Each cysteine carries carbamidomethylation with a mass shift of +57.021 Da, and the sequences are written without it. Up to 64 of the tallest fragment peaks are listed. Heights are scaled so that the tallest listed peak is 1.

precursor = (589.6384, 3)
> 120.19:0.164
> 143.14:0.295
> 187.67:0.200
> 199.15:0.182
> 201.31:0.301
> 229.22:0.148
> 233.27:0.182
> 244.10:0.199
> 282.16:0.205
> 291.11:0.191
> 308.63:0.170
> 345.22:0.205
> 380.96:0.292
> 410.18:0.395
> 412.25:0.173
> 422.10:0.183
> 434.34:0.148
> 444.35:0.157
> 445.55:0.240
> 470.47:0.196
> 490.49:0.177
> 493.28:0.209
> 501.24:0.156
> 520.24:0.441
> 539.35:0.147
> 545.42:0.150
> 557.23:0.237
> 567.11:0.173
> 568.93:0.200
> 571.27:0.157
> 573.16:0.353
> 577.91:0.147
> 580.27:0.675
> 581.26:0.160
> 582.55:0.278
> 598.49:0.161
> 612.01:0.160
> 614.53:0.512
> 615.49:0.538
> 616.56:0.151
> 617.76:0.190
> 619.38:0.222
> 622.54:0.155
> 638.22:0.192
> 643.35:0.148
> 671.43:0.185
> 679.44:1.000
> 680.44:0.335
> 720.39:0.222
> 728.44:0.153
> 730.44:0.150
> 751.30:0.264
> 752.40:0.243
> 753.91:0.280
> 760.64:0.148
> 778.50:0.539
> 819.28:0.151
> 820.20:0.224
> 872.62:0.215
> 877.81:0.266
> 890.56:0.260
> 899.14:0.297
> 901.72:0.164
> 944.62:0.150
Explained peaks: 493.28 y5; 580.27 y6; 679.44 y7; 778.50 y8; 229.22 b2; 720.39 b7; 890.56 b9; 201.31 a2; 581.26 y6 M+1; 680.44 y7 M+1
Assignment: EVAAGYEVAVVVSAMSGK [99%]
Modifications: none
Elemental formula: C77H127N19O26S
Precursor mass error: +0.8 ppm
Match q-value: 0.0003

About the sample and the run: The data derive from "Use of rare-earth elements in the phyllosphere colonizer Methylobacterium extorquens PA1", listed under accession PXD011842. The sample comes from Methylorubrum extorquens PA1. Sample conditions: strain: PA1; material: bacterial cells. Proteins were subjected to digestion with trypsin. The instrument in this experiment was Orbitrap Fusion; ions were fragmented by HCD. Expect fragment mass errors of up to 0.5 m/z.